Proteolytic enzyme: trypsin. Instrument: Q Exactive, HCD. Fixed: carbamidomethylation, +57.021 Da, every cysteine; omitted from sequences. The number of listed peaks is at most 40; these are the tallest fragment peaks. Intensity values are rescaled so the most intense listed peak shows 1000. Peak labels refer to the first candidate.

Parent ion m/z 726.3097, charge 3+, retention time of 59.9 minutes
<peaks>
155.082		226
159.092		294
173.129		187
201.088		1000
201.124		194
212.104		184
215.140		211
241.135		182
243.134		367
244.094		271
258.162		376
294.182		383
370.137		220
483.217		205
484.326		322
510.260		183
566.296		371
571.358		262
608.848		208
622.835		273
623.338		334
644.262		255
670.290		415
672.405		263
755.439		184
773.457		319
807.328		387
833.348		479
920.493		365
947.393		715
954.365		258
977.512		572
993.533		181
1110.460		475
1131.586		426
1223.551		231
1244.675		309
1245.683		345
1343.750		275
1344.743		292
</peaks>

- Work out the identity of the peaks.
  immonium W 159.09; a2 258.16; y2 294.18; y4 510.26; b5 644.26; y5 670.29; b6 807.33; y6 833.35; y7 947.39; b7 954.37; y8 1110.46; y9 1223.55

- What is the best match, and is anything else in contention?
  1) WVQDDYM(ox)IYNYCTDFK (confidence 0.90)

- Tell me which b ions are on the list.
  b5, b6 and b7.

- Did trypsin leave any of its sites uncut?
  Zero missed sites.